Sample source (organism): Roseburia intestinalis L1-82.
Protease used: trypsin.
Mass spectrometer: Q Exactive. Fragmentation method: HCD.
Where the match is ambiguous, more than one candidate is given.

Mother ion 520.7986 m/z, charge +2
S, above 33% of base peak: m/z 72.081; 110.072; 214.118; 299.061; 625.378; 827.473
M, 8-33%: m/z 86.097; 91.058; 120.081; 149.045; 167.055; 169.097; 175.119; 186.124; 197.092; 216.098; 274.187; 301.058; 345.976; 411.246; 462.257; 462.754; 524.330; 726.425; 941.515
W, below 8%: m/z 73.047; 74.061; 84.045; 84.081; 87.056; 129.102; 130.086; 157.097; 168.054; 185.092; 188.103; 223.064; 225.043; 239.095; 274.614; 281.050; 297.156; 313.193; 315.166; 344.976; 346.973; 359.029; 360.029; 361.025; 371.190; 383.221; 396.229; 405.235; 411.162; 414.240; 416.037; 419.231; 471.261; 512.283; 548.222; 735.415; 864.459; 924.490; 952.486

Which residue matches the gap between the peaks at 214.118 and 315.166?
With a residue mass of 101.048, threonine (T) matches the gap of 101.048.

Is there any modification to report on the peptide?
Negative.

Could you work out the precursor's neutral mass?
Taking the proton mass 1.00728 off the m/z and then multiplying by 2 gives 1039.583 Da.

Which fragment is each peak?
175.12 y1; 274.19 y2; 411.25 y3; 524.33 y4; 625.38 y5; 313.19 y5^2+; 726.43 y6; 827.47 y7; 414.24 y7^2+; 941.52 y8; 471.26 y8^2+; 214.12 b2; 315.17 b3; 405.24 y7-H2O^2+; 924.49 y8-NH3; 462.26 y8-H2O^2+; 197.09 b2-NH3; 297.16 b3-H2O; 186.12 a2; 512.28 precursor-NH3^2+; 188.10 int NT-CO; 216.10 int NT; 72.08 imm. V; 74.06 imm. T; 86.10 imm. L/I; 87.06 imm. N; 110.07 imm. H; 462.75 y8-H2O^2+ 13C

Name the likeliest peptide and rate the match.
VNTTTLHVR (firm)

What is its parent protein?
Gamma-DL-glutamyl hydrolase (pgdS, C7G5B1), residues 169 to 177.

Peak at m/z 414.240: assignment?
m/z 414.240 is due to y7^2+, that is, the last 7 residues (TTTLHVR), charge 2+.

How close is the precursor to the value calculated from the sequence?
Error +5.0 ppm vs. calculated m/z 520.7960.

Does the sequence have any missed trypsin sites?
Zero missed sites.